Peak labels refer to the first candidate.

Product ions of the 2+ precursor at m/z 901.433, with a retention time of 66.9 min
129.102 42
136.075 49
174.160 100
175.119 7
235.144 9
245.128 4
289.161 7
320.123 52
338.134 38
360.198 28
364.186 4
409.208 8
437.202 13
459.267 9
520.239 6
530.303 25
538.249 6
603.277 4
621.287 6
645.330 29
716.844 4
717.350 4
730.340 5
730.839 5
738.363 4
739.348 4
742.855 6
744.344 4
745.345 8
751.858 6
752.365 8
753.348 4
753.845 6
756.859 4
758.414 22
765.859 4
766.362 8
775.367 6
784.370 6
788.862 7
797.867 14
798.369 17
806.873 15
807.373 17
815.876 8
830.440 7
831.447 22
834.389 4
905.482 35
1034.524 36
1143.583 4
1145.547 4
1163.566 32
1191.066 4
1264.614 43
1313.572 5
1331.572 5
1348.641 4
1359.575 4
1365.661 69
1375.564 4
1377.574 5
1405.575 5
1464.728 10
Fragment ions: 175.119 (y1 +R), 289.161 (y2 +N), 360.198 (y3 +A), 459.267 (y4 +V), 530.303 (y5 +A), 645.330 (y6 +D), 758.414 (y7 +I), 905.482 (y8 +F), 1034.524 (y9 +E), 1163.566 (y10 +E), 1264.614 (y11 +T), 1365.661 (y12 +T), 1464.728 (y13 +V), 338.134 (b3 +SSY), 437.202 (b4 +V), 538.249 (b5 +T), 1145.547 (y10-18), 1348.641 (y12-17), 320.123 (b3-18), 520.239 (b5-18), 621.287 (b6-18), 409.208 (a4), 364.186 (internal-YVT), 136.075 (Y immonium)
Ranking: {"SSYVTTEEFIDAVANR": "99%"}
Formula: C78H120N20O29
Share of listed intensity explained: 58%
Bond coverage: 13 of 15
Protein's organism: Candida albicans
Measured neutral mass: 1800.851 Da
Order not shown by the fragments: S1-Y3

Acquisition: The sample comes from Candida albicans. The digest was prepared with trypsin. Data acquired on Q Exactive HF.